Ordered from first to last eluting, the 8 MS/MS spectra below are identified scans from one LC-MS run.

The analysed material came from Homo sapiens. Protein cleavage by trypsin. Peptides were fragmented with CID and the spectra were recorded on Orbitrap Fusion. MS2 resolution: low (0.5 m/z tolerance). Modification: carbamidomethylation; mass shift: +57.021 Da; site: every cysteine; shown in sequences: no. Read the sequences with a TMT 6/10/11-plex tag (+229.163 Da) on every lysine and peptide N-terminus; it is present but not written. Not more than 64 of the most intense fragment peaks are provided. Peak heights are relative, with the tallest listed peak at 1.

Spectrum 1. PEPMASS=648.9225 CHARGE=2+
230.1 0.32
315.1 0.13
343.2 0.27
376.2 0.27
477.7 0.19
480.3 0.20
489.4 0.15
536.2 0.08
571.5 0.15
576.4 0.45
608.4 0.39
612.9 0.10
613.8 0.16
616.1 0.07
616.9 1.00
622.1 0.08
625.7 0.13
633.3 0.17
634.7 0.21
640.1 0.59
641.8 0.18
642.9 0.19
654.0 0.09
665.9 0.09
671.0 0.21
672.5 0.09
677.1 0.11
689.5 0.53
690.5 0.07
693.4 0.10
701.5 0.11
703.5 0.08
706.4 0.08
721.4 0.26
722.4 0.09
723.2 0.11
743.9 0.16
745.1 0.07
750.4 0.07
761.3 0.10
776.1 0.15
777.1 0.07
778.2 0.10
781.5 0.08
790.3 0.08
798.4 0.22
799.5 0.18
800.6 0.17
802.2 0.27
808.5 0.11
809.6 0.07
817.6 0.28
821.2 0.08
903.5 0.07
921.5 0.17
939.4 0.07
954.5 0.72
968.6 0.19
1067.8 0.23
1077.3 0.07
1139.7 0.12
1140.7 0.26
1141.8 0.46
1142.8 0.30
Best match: LHQLSLK (prob. 0.90) or IHQLSIK (prob. 0.10)
I/L variants: identical fragment masses.
Mass error: -2.0 ppm
Bond coverage: 6 of 6
Measured neutral mass: 1295.830 Da
Fragment annotation for the leading candidate: [(343.2, "b1"), (376.2, "y1"), (480.3, "b2"), (489.4, "y2"), (576.4, "y3"), (608.4, "b3"), (640.1, "precursor-H2O++"), (689.5, "y4"), (690.5, "y4 isotope"), (693.4, "a4"), (703.5, "b4-H2O"), (721.4, "b4"), (722.4, "b4 isotope"), (808.5, "b5"), (809.6, "b5 isotope"), (817.6, "y5"), (903.5, "b6-H2O"), (921.5, "b6"), (954.5, "y6")]

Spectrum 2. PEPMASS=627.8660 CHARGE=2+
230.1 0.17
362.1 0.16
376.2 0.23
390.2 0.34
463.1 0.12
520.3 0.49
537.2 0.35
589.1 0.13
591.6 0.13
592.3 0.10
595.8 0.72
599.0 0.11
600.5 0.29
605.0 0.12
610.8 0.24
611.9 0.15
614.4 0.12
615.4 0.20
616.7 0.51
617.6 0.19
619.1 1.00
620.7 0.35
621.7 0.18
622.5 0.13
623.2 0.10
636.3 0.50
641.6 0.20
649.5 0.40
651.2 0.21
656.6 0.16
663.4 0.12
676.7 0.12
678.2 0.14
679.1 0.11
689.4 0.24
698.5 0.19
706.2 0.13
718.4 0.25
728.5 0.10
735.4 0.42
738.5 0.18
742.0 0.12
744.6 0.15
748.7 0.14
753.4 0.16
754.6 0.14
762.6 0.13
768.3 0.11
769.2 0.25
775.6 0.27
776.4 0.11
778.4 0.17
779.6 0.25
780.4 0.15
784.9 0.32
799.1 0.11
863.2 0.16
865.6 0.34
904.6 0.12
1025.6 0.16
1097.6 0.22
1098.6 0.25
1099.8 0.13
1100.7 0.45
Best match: CFVVGSK (prob. 0.99)
Mass error: -2.6 ppm
Bond coverage: 6 of 6
Taxon: Homo sapiens
Measured neutral mass: 1253.717 Da
Fragment annotation: [(362.1, "a1"), (376.2, "y1"), (390.2, "b1"), (463.1, "y2"), (520.3, "y3"), (537.2, "b2"), (619.1, "precursor-H2O++"), (636.3, "b3"), (718.4, "y5"), (735.4, "b4"), (865.6, "y6")]

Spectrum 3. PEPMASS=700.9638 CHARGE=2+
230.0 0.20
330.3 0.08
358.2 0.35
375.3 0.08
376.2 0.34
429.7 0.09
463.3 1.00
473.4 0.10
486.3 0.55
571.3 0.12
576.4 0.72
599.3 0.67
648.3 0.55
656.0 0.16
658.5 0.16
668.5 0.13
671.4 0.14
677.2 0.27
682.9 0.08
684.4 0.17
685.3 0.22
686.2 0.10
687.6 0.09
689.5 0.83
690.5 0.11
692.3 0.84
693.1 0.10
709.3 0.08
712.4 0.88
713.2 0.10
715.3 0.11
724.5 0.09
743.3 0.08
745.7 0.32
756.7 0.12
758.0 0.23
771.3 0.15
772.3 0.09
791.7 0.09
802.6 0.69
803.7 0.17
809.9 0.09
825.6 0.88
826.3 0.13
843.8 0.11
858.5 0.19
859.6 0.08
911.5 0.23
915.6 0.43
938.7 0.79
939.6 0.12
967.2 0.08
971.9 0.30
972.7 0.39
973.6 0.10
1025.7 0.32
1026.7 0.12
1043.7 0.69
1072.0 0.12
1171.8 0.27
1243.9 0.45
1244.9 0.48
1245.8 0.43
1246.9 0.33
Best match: QQLLLISK (prob. 0.99)
Mass error: -2.7 ppm
Bond coverage: 7 of 7
Taxon: Homo sapiens
Measured neutral mass: 1399.913 Da
Fragment annotation: [(330.3, "a1"), (358.2, "b1"), (376.2, "y1"), (463.3, "y2"), (486.3, "b2"), (571.3, "a3"), (576.4, "y3"), (599.3, "b3"), (689.5, "y4"), (690.5, "y4 isotope"), (712.4, "b4"), (713.2, "b4 isotope"), (802.6, "y5"), (803.7, "y5 isotope"), (825.6, "b5"), (915.6, "y6"), (938.7, "b6"), (939.6, "b6 isotope"), (1025.7, "b7"), (1026.7, "b7 isotope"), (1043.7, "y7")]

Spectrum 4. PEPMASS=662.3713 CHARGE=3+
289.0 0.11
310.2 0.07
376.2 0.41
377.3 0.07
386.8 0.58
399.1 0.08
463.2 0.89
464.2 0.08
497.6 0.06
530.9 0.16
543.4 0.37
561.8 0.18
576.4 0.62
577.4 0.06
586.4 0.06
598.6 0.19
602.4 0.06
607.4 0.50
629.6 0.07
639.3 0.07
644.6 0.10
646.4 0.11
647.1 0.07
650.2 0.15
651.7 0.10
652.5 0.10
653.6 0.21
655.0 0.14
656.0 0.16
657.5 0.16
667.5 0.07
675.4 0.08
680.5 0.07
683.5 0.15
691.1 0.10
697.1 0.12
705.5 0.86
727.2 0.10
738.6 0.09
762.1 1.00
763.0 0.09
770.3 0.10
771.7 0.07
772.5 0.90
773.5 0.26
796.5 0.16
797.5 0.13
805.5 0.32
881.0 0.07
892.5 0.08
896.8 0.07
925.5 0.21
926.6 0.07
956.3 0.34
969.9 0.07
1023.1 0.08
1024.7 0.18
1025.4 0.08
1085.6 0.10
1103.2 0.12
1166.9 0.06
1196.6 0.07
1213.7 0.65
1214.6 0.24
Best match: LGPWNQCQPVISK (prob. 0.99)
Mass error: -2.5 ppm
Bond coverage: 8 of 12
Taxon: Homo sapiens
Measured neutral mass: 1984.092 Da
Fragment annotation: [(289.0, "y3++"), (376.2, "y1"), (377.3, "y1 isotope"), (386.8, "y5++"), (463.2, "y2 or b6++"), (530.9, "y7++"), (543.4, "b7++"), (576.4, "y3"), (577.4, "y3 isotope"), (598.6, "b8-H2O++"), (607.4, "b8++"), (656.0, "b9++"), (657.5, "y4-H2O"), (675.4, "y4"), (683.5, "b4"), (705.5, "b10++"), (762.1, "b11++"), (772.5, "y5"), (773.5, "y5 isotope"), (796.5, "b12-H2O++"), (805.5, "b12++"), (925.5, "b6"), (926.6, "b6 isotope"), (1085.6, "b7"), (1196.6, "b8-NH3"), (1213.7, "b8"), (1214.6, "b8 isotope")]

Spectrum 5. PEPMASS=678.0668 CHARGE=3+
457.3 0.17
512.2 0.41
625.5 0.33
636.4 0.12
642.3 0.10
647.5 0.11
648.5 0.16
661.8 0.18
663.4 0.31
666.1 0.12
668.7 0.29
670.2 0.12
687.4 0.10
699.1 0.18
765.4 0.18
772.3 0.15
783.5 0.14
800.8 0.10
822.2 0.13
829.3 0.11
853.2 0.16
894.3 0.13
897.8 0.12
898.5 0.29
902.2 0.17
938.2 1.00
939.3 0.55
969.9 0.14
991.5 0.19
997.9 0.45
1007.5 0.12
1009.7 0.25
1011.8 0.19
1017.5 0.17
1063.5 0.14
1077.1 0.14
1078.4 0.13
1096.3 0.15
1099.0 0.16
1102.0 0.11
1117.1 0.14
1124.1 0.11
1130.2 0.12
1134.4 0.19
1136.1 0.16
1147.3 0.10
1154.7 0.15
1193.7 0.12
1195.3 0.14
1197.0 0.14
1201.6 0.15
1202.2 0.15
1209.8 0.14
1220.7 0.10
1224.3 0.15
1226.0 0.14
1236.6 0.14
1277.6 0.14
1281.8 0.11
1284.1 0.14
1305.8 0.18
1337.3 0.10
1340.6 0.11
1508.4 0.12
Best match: CIYKPEFFIK (prob. 0.99)
Mass error: -2.5 ppm
Bond coverage: 6 of 9
Taxon: Homo sapiens
Measured neutral mass: 2031.179 Da
Fragment annotation: [(512.2, "b4++"), (625.5, "b6++"), (636.4, "y3"), (699.1, "b7++"), (765.4, "y8++ or y4-H2O"), (772.3, "b8++"), (783.5, "y4"), (822.2, "y9++"), (829.3, "b9++"), (1009.7, "y6")]

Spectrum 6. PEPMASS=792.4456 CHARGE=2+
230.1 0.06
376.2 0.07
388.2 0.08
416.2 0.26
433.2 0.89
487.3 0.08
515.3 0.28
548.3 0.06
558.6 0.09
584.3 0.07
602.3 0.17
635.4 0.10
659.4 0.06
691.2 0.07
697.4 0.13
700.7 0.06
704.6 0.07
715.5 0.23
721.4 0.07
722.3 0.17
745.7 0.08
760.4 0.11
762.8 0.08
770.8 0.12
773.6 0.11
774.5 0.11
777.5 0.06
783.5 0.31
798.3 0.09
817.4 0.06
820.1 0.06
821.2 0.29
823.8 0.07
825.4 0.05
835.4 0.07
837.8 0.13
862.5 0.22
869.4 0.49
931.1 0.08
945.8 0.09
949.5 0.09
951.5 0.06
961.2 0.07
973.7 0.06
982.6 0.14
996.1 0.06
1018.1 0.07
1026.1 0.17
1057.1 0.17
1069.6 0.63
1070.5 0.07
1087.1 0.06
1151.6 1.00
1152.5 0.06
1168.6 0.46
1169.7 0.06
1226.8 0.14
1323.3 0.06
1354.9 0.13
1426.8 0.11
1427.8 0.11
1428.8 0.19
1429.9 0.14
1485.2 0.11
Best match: WVSIFSSDGK (prob. 0.99)
Mass error: +0.4 ppm
Bond coverage: 9 of 9
Taxon: Homo sapiens
Measured neutral mass: 1582.877 Da
Fragment annotation: [(376.2, "y1"), (388.2, "a1"), (416.2, "b1"), (433.2, "y2"), (487.3, "a2"), (515.3, "b2"), (548.3, "y3"), (584.3, "b3-H2O"), (602.3, "b3"), (635.4, "y4"), (697.4, "b4-H2O"), (715.5, "b4"), (722.3, "y5"), (783.5, "precursor-H2O++"), (862.5, "b5"), (869.4, "y6"), (949.5, "b6"), (982.6, "y7"), (1069.6, "y8"), (1070.5, "y8 isotope"), (1151.6, "b8"), (1152.5, "b8 isotope"), (1168.6, "y9"), (1169.7, "y9 isotope")]

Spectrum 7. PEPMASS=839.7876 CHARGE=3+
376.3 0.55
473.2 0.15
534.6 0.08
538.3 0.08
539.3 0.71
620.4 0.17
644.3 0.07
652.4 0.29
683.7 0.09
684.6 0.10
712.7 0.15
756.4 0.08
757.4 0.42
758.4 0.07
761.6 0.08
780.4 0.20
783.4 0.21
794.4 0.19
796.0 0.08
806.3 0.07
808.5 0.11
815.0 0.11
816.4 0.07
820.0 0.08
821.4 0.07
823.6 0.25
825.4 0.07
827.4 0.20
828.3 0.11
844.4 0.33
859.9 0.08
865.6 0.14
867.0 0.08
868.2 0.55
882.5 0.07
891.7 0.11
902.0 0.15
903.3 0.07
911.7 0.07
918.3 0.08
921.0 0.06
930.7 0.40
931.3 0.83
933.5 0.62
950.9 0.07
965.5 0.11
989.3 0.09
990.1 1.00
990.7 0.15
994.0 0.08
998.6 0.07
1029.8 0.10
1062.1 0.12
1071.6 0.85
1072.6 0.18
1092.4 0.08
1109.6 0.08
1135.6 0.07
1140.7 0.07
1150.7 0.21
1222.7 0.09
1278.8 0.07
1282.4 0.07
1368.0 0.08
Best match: ATNQISPAQVQGYFMLYK (prob. 0.99)
Mass error: -3.7 ppm
Bond coverage: 12 of 17
Taxon: Homo sapiens
Measured neutral mass: 2516.341 Da
Fragment annotation: [(376.3, "y1"), (539.3, "y2"), (620.4, "b10++"), (644.3, "b4"), (652.4, "y3"), (684.6, "b11++"), (712.7, "b12++"), (757.4, "b5"), (758.4, "b5 isotope"), (783.4, "y4"), (794.4, "b13++"), (816.4, "a6"), (827.4, "b6-NH3"), (828.3, "b6-NH3 isotope"), (844.4, "b6"), (868.2, "b14++"), (930.7, "y5"), (933.5, "b15++"), (990.1, "b16++"), (1071.6, "b17++"), (1140.7, "b9"), (1150.7, "y7"), (1222.7, "b10-NH3"), (1278.8, "y8")]

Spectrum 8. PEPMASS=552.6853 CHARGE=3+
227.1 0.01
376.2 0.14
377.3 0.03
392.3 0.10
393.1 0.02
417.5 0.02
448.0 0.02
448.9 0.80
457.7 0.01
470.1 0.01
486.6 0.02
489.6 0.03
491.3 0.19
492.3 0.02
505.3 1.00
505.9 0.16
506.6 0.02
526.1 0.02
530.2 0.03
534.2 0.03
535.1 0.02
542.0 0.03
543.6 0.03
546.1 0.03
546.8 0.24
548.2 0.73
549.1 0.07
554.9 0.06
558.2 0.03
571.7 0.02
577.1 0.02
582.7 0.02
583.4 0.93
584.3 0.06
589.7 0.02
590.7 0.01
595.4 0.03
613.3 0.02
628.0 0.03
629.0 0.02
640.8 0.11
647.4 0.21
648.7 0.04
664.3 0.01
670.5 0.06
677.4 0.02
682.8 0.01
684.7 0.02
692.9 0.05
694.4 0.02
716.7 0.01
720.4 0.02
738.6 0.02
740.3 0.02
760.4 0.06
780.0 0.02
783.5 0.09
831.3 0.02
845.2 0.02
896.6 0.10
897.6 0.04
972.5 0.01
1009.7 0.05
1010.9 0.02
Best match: AGALQLLLVGDK (prob. 0.99)
Mass error: -2.8 ppm
Bond coverage: 7 of 11
Taxon: Homo sapiens
Measured neutral mass: 1655.034 Da
Fragment annotation: [(376.2, "y1"), (377.3, "y1 isotope"), (392.3, "b6++"), (448.9, "b7++"), (491.3, "y2"), (492.3, "y2 isotope"), (505.3, "b8++"), (530.2, "y3-H2O"), (546.8, "precursor-H2O+++"), (548.2, "y3"), (549.1, "y3 isotope"), (554.9, "b9++"), (583.4, "b10++"), (640.8, "b11++"), (647.4, "y4"), (670.5, "b5"), (760.4, "y5"), (783.5, "b6"), (896.6, "b7"), (897.6, "b7 isotope"), (1009.7, "b8"), (1010.9, "b8 isotope")]